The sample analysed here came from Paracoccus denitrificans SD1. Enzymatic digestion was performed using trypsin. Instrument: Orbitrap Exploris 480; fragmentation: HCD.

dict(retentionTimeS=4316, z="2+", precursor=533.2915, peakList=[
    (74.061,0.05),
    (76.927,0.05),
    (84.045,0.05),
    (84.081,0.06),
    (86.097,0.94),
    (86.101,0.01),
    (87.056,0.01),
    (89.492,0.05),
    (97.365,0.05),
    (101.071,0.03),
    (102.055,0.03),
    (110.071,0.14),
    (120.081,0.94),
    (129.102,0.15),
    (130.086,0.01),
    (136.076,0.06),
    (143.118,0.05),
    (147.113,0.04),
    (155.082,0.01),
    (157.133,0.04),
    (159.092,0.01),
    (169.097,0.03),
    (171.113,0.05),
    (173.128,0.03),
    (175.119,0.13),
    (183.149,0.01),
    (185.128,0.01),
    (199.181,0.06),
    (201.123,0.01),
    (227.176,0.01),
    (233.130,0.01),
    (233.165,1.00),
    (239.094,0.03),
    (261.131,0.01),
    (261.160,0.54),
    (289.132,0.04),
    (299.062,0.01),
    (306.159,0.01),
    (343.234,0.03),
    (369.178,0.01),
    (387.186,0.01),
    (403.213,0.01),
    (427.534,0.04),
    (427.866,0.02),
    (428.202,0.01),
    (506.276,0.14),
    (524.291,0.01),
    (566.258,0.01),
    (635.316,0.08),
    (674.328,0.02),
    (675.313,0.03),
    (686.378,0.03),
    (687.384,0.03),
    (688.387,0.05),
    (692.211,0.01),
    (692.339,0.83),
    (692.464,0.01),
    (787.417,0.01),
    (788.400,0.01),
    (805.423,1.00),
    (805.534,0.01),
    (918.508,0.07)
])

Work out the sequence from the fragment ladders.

Precursor record: m/z 533.2915 | charge 2+ | neutral mass 1064.568 Da.

Start at 19.018 (water plus a proton) and follow the y series from the C-terminus:
y1 175.119: +156.101 = R
y2 306.159: +131.040 = M
y4 506.276: +200.117 = a gap that fits L/I + S, or T + V (order open)
y5 635.316: +129.040 = E
y6 692.339: +57.023 = G
y7 805.423: +113.084 = L/I
y8 918.508: +113.085 = L/I
From the final y ion to the full peptide (MH+): 147.07 = F

Reading, N- to C-terminus: FLLGE[200.117 Da]MR (unresolved stretches are given as masses). L = Leu or Ile.

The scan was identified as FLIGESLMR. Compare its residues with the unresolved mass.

200.117: SL, 200.116 by calculation
Total: 1064.569 Da calculated, 1064.568 Da from the precursor.

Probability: 99%
Peak labels: 175.119 y1, 306.159 y2, 506.276 y4, 635.316 y5, 692.339 y6, 805.423 y7, 403.213 y7++, 918.508 y8, 261.160 b2, 289.132 y2-NH3, 674.328 y6-H2O, 675.313 y6-NH3, 787.417 y7-H2O, 788.400 y7-NH3, 233.165 a2, 524.291 precursor-H2O++, 143.118 internal-IG-CO, 171.113 internal-IG, 173.128 internal-SL-CO, 199.181 internal-LI-CO, 201.123 internal-SL, 227.176 internal-LI, 387.186 internal-IGES, 84.045 Imm-E-H2O, 86.097 Imm-L/I, 102.055 Imm-E, 120.081 Imm-F